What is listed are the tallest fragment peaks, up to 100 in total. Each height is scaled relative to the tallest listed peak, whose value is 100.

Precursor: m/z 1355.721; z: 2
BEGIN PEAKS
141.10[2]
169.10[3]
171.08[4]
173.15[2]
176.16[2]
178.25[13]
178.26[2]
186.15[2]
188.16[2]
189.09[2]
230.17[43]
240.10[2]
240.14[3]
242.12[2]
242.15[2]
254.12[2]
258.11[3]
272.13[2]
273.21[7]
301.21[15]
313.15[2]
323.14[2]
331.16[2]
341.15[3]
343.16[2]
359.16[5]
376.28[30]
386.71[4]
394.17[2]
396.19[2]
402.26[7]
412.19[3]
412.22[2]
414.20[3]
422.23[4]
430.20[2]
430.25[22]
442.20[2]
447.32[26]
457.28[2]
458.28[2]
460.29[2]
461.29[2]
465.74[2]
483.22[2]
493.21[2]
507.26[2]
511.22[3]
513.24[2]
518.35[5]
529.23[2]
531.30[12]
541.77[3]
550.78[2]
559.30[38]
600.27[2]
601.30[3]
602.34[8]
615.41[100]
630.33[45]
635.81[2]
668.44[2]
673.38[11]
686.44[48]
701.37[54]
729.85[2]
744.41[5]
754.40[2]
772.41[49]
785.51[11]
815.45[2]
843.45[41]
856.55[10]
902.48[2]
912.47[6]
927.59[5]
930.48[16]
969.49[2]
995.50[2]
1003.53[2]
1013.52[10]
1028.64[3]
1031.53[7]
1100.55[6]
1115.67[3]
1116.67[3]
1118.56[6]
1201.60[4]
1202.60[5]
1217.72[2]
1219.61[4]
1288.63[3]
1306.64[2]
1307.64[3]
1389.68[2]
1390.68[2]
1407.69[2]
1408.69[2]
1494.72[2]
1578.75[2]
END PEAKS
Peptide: [+229.1629]-AEEAAAASTSTSTSTSTAAVAPAAK[+229.1629]
Match probability: 0.99
Modifications: a TMT 6/10/11-plex tag on the N-terminus and a TMT 6/10/11-plex tag on K25 | Elemental formula: C107[13C]8H194N28[15N]2O44 | Monoisotopic mass: 2709.4074 Da | Intensity explained: 87% | Cleavages seen: 24 of 24 | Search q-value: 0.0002 | Protein match: Peptidoglycan-binding LysM (Dhaf_2242, B8FSR2) | Organism: Desulfitobacterium hafniense | Residues whose order the peaks leave open: none
What each peak is: 141.10 = internal AP-CO, 169.10 = internal AP, 171.08 = internal ST-H2O, 189.09 = internal ST, 230.17 = cleaved tag, 240.14 = internal APA, 242.15 = internal AAV, 254.12 = internal EAA-H2O, 272.13 = internal EAA, 273.21 = a1, 301.21 = b1, 331.16 = internal AAST, 343.16 = internal EAAA, 376.28 = y1, 402.26 = a2, 430.25 = b2, 447.32 = y2, 518.35 = y3, 531.30 = a3, 559.30 = b3, 602.34 = a4, 615.41 = y4, 630.33 = b4, 673.38 = a5, 686.44 = y5, 701.37 = b5, 744.41 = a6, 754.40 = b6-H2O, 772.41 = b6, 785.51 = y6, 815.45 = a7, 843.45 = b7, 856.55 = y7, 902.48 = a8, 912.47 = b8-H2O, 927.59 = y8, 930.48 = b8, 1003.53 = a9, 1013.52 = b9-H2O, 1028.64 = y9, 1031.53 = b9, 1100.55 = b10-H2O, 1115.67 = y10, 1116.67 = y10 iso1, 1118.56 = b10, 1201.60 = b11-H2O, 1202.60 = b11-H2O iso1, 1219.61 = b11, 1288.63 = b12-H2O, 1306.64 = b12, 1307.64 = b12 iso1, 1389.68 = b13-H2O, 1390.68 = b13-H2O iso1, 1407.69 = b13, 1408.69 = b13 iso1, 1494.72 = b14

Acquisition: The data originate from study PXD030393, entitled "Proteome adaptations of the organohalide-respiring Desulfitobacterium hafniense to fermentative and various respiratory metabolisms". Source organism: Desulfitobacterium hafniense DCB-2. Digestion: trypsin. Fragment spectra were generated by HCD and measured on Orbitrap Fusion Lumos.